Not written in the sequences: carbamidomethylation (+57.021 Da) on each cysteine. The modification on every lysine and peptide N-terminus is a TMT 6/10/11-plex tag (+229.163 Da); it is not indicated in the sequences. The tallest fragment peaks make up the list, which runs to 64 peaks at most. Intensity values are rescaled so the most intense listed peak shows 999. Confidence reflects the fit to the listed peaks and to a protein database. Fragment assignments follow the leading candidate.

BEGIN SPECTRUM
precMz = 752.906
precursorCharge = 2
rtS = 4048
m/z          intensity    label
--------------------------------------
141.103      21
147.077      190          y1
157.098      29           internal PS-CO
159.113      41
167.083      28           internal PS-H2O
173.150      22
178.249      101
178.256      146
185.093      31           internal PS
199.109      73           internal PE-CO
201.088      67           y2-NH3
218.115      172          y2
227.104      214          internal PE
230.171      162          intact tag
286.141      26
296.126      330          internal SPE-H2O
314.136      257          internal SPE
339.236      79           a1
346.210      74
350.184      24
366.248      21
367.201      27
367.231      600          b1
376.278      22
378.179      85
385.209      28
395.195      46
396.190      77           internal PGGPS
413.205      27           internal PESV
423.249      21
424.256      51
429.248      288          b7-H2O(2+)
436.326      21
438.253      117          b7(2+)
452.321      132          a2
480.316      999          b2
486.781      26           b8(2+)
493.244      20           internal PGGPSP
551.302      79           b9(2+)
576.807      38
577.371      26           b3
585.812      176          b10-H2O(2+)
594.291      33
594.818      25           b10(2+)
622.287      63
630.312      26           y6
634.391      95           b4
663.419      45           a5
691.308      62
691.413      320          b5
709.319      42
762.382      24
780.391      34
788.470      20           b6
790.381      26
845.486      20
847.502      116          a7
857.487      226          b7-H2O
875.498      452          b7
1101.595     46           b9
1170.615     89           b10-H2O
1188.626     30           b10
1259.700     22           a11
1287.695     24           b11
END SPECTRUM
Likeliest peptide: HIPGGPSPESVAQ (prob. 99%)
Elemental formula: C63[13C]4H106N17[15N]O21; Share of listed intensity explained: 84%; Cleavages seen: 12 of 12; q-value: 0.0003; Organism: Desulfitobacterium hafniense; Neutral mass: 1503.797 Da; Termini: one end was not made by the enzyme; Residues whose order the peaks leave open: none

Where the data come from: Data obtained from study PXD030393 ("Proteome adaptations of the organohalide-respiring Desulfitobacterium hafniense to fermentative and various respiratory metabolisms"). The sample was obtained from Desulfitobacterium hafniense DCB-2. Conditions of this sample: strain: DCB-2; material: cells; extract: OFF-Gel peptide fraction; fraction: 04. Proteolysis was carried out with trypsin. The mass spectrometer used was Orbitrap Fusion Lumos, with HCD as the fragmentation method.